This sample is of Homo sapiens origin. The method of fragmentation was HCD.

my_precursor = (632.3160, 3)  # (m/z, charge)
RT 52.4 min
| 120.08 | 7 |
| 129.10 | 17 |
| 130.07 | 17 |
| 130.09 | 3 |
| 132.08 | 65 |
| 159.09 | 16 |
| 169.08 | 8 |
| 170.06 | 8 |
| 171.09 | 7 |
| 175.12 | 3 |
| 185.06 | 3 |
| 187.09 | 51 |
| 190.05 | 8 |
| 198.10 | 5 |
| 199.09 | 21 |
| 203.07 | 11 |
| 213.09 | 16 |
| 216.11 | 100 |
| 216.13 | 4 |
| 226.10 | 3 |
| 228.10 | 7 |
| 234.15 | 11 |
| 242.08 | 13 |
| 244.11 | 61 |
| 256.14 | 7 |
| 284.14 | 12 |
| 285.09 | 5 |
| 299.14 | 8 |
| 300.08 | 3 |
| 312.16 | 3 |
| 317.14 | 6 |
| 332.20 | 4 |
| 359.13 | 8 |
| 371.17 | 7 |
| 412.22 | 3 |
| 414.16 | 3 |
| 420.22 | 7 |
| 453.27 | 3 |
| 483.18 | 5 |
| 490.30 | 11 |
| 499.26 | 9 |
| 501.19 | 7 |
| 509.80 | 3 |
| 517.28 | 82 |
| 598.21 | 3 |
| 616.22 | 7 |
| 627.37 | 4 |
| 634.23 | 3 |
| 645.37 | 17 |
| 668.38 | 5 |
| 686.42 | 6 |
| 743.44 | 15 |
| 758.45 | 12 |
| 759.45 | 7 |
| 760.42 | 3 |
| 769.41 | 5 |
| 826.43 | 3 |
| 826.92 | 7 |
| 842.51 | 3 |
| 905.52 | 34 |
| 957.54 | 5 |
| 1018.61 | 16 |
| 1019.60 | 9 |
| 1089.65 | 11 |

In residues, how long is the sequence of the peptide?
Residues: 17.

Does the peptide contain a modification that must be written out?
None to report.

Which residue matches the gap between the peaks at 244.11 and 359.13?
The gap is 115.02, which matches aspartate (D), residue mass 115.03.

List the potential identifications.
GWDSDSGTAIFLKPWSK (prob. 99%)

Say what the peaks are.
120.08 = F immonium; 129.10 = y1-H2O; 130.09 = y1-NH3; 159.09 = W immonium; 185.06 = DS-H2O internal; 203.07 = DS internal; 216.11 = a2; 216.13 = y2-H2O; 226.10 = b2-H2O; 234.15 = y2; 244.11 = b2; 317.14 = SGTA internal; 359.13 = b3; 371.17 = PWS internal; 420.22 = y3; 453.27 = y7^2+; 499.26 = y4-H2O; 509.80 = y8^2+; 517.28 = y4; 627.37 = y5-H2O; 645.37 = y5; 758.45 = y6; 826.43 = y15^2+; 905.52 = y7; 1018.61 = y8; 1089.65 = y9

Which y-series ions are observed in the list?
y2, y3, y4, y5, y6, y7, y8, y9 and y15.